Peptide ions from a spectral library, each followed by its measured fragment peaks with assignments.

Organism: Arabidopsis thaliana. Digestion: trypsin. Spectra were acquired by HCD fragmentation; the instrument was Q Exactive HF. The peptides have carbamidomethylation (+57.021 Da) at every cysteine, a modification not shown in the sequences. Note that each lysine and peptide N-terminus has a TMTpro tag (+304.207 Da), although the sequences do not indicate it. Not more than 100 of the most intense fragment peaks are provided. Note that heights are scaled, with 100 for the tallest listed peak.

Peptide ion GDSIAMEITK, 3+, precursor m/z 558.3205
101.07 [2]
102.06 [19] <imm(E)>
104.05 [45] <imm(M)>
110.07 [4]
120.08 [17]
136.08 [7]
169.13 [7]
173.15 [2]
175.09 [9] <internal-AM-CO>
175.12 [7]
187.14 [2] <internal-IT-CO>
188.07 [2]
197.13 [8] <internal-IT-H2O>
198.09 [4]
199.11 [4]
203.09 [8] <internal-AM>
213.09 [2]
215.14 [10] <internal-IT>
219.34 [3]
227.10 [5]
230.17 [20]
232.18 [3]
233.10 [6] <internal-ME-CO>
242.11 [3]
243.13 [2] <internal-EI>
244.06 [2]
261.09 [15] <internal-ME>
272.17 [2]
276.69 [2] <y2^2>
282.16 [4]
305.21 [14] <cleaved tag>
312.19 [2]
316.16 [3]
316.19 [2]
325.20 [3]
326.17 [4]
330.19 [3]
332.13 [3] <internal-AME>
339.19 [7]
348.26 [2]
362.24 [4] <b1>
374.71 [8]
376.25 [4]
388.29 [8]
392.25 [2]
404.28 [2]
418.30 [5]
444.29 [4]
450.32 [5]
451.32 [76] <y1>
461.30 [2]
468.28 [2]
477.26 [20] <b2>
508.34 [4]
517.37 [3]
520.31 [10]
522.36 [3]
530.33 [3]
534.36 [2] <y2-H2O>
536.30 [4] <a3>
546.28 [11] <b3-H2O>
551.37 [5]
552.37 [89] <y2>
555.31 [3]
562.35 [4]
563.29 [3]
564.30 [65] <b3>
564.40 [4]
576.33 [4]
580.36 [4]
605.40 [3]
630.36 [3]
631.37 [2]
633.39 [9]
634.38 [4]
649.38 [18] <a4>
654.34 [2]
659.37 [6] <b4-H2O>
665.45 [21] <y3>
676.38 [4]
677.38 [65] <b4>
695.34 [2]
695.40 [2]
705.41 [7]
720.42 [5] <a5>
745.38 [4]
747.41 [5]
748.42 [100] <b5>
751.43 [3]
776.48 [4] <y4-H2O>
794.49 [7] <y4>
804.48 [2]
844.45 [5]
851.46 [3] <a6>
852.45 [2]
879.46 [17] <b6>
925.53 [2] <y5>
980.51 [2] <a7>
1008.50 [13] <b7>
1010.52 [2]
ID confidence: 0.99

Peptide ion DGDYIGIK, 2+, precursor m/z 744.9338
101.07 [4]
102.06 [5]
110.07 [33]
120.08 [14]
136.08 [24] <imm(Y)>
158.09 [4]
169.10 [4]
173.15 [12]
175.12 [17]
178.17 [6]
230.17 [100]
232.18 [20]
245.10 [4]
248.19 [7]
285.67 [5]
288.20 [11]
301.78 [5]
305.21 [82] <cleaved tag>
323.22 [7]
338.20 [5]
352.20 [15]
376.25 [9]
388.29 [37]
390.30 [35]
404.28 [5]
418.30 [63]
420.24 [22] <b1>
425.17 [6]
433.27 [9]
450.32 [8]
451.32 [99] <y1>
452.28 [6]
461.30 [4]
466.25 [8]
476.28 [6]
489.17 [6]
497.75 [15]
508.34 [16]
522.36 [5]
529.38 [7]
529.75 [15]
530.36 [7]
531.38 [32]
542.34 [10]
562.35 [7]
564.40 [14] <y2>
565.28 [4]
566.33 [13]
570.33 [28]
579.28 [4]
580.36 [23]
592.29 [43] <b3>
597.28 [5]
598.39 [6]
609.39 [6]
611.28 [8]
621.43 [38] <y3>
630.32 [4]
645.39 [9]
647.45 [4]
666.45 [6]
694.45 [16]
695.39 [12]
703.39 [4]
727.36 [7] <a4>
734.51 [11] <y4>
755.35 [28] <b4>
795.50 [5]
796.44 [13]
814.46 [8]
840.45 [8] <a5>
843.50 [8]
868.44 [23] <b5>
897.57 [8] <y5>
910.52 [17]
913.54 [6]
925.46 [19] <b6>
959.52 [16]
961.51 [6]
1008.06 [6]
1010.57 [5]
1038.55 [12] <b7>
1039.56 [9]
1055.60 [6]
1069.64 [5]
1072.61 [14]
1076.56 [4]
1184.68 [4]
1185.69 [6]
1259.73 [4]
1260.74 [5]
1314.77 [5]
1315.77 [10]
1316.75 [6]
1328.72 [6]
1329.77 [11]
1330.77 [17]
1331.77 [25]
1332.78 [39]
1333.78 [43]
ID confidence: 0.99

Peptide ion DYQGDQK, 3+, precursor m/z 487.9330
101.07 [25] <imm(Q)>
102.06 [6]
107.05 [4]
110.07 [5]
112.83 [1]
113.11 [4]
119.05 [3]
120.08 [2]
136.08 [61] <imm(Y)>
141.07 [3]
141.10 [33]
145.06 [4] <internal-GD-CO>
147.04 [2]
155.08 [5]
159.11 [2]
169.06 [5]
169.10 [40]
169.13 [3]
173.06 [6] <internal-GD>
173.15 [2]
175.12 [4]
186.09 [2] <internal-QG>
190.08 [2]
194.65 [5]
197.13 [4]
199.11 [3]
215.14 [3]
219.45 [2]
219.46 [1]
219.80 [3]
221.09 [2]
226.08 [3]
226.16 [3] <y1^2>
227.10 [3]
230.17 [15]
232.18 [3]
238.08 [2]
244.09 [3] <internal-DQ>
248.20 [2]
254.15 [2]
256.09 [2]
269.15 [4]
270.15 [2]
281.19 [8]
281.68 [7] <y2-NH3^2>
283.10 [2]
283.15 [2]
284.09 [4]
292.13 [2] <internal-YQ>
298.14 [19]
300.67 [2]
301.11 [2] <internal-QGD>
304.21 [2]
305.21 [34] <cleaved tag>
309.18 [2]
322.24 [4]
330.19 [1]
348.26 [3]
352.74 [3]
376.25 [3]
388.29 [18]
419.24 [5]
420.24 [100] <b1>
434.26 [4]
450.32 [4]
451.32 [74] <y1>
451.36 [2]
461.30 [4]
505.29 [2]
508.34 [16]
533.33 [3]
548.34 [4]
555.31 [14] <a2>
561.37 [2] <y2-H2O>
562.35 [21] <y2-NH3>
564.41 [2]
565.36 [18]
576.33 [2]
579.38 [12] <y2>
582.30 [3]
583.25 [2]
583.30 [45] <b2>
599.33 [2]
600.33 [27]
607.41 [4]
662.37 [2]
678.45 [8]
683.37 [4] <a3>
694.40 [3] <y3>
711.36 [7] <b3>
712.37 [2]
718.41 [2]
723.37 [2]
751.36 [5] <b4-NH3>
751.43 [7] <y4>
768.38 [3] <b4>
807.49 [3]
820.43 [2]
821.43 [2]
883.41 [4] <b5>
ID confidence: 0.98